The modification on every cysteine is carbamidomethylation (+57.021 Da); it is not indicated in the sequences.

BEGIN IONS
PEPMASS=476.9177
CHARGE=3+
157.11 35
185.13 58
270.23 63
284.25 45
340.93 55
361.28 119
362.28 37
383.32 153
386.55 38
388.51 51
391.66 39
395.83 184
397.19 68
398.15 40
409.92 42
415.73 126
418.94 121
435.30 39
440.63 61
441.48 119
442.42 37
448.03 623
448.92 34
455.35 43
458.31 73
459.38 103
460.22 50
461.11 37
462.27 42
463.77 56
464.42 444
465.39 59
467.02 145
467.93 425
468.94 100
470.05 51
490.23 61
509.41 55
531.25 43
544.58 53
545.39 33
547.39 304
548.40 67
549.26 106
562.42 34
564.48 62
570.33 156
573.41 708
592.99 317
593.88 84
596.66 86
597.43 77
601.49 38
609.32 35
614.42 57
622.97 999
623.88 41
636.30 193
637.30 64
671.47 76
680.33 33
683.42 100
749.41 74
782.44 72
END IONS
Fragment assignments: y3 (435.30); y5 (636.30); y6 (749.41); y8++ (509.41); y10++ (573.41); y11++ (622.97); y11+++ (415.73); y12++ (671.47); y12+++ (448.03); b2 (185.13); b3 (284.25); b7 (680.33); b8++ (397.19); y4 or b6 (549.26); y5 M+1 (637.30)
Leading candidate: SPVGAHMLSNFIR
Conf.: 99%
PTMs: none; Neutral mass: 1427.731 Da; Order not shown by the fragments: G4-A5, H6-M7, S9-N10, F11-R13

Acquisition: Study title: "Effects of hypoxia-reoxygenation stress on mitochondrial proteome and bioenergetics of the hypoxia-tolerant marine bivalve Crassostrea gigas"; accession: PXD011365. Origin (species): Magallana gigas. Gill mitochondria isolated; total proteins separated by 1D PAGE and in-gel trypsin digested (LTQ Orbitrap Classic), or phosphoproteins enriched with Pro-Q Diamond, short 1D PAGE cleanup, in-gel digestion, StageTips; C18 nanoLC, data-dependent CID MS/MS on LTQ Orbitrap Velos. The sample: material: gill mitochondria; extract: phosphoprotein-enriched mitochondrial proteins. Peptides were generated by digestion with trypsin. MS2 resolution: low (0.5 m/z tolerance).